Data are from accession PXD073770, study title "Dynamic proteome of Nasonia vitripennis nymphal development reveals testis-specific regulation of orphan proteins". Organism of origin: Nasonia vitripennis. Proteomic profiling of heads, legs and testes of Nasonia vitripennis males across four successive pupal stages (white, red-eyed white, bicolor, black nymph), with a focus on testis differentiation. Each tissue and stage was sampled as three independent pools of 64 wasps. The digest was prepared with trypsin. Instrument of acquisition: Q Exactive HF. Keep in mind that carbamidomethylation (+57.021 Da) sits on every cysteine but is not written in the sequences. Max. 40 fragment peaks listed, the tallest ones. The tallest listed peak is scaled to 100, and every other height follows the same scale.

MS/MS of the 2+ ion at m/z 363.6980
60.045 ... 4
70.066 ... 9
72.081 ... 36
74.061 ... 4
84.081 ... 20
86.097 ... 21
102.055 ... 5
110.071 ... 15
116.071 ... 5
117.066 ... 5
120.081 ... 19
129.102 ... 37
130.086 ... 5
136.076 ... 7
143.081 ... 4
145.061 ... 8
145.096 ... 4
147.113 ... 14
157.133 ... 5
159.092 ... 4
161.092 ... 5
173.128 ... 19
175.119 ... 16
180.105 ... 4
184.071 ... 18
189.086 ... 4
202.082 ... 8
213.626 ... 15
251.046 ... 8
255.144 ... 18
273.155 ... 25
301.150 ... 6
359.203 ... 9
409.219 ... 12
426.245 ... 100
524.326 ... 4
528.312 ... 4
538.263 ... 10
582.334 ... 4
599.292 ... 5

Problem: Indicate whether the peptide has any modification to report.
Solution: No modification to report.

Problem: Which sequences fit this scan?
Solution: GSGVPGPR
Conf.: 95%

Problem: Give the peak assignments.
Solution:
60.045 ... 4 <imm. S>
70.066 ... 9 <imm. P>
72.081 ... 36 <imm. V>
74.061 ... 4 <n/a>
84.081 ... 20 <n/a>
86.097 ... 21 <n/a>
102.055 ... 5 <n/a>
110.071 ... 15 <n/a>
116.071 ... 5 <n/a>
117.066 ... 5 <a2+>
120.081 ... 19 <n/a>
129.102 ... 37 <n/a>
130.086 ... 5 <n/a>
136.076 ... 7 <n/a>
143.081 ... 4 <n/a>
145.061 ... 8 <b2+>
145.096 ... 4 <n/a>
147.113 ... 14 <n/a>
157.133 ... 5 <n/a>
159.092 ... 4 <n/a>
161.092 ... 5 <n/a>
173.128 ... 19 <n/a>
175.119 ... 16 <y1+>
180.105 ... 4 <n/a>
184.071 ... 18 <b3-H2O+>
189.086 ... 4 <n/a>
202.082 ... 8 <b3+>
213.626 ... 15 <y4++>
251.046 ... 8 <n/a>
255.144 ... 18 <y2-NH3+>
273.155 ... 25 <a4+>
301.150 ... 6 <b4+>
359.203 ... 9 <n/a>
409.219 ... 12 <y4-NH3+>
426.245 ... 100 <y4+>
524.326 ... 4 <n/a>
528.312 ... 4 <n/a>
538.263 ... 10 <n/a>
582.334 ... 4 <y6+>
599.292 ... 5 <n/a>

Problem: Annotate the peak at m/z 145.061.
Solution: The m/z 145.061 peak is b2+, meaning the first 2 residues (GS), charge 1+.

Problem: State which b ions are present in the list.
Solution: b2, b3 and b4.

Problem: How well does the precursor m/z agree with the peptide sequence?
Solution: From the calculated m/z, 363.6983, an error of -0.8 ppm follows.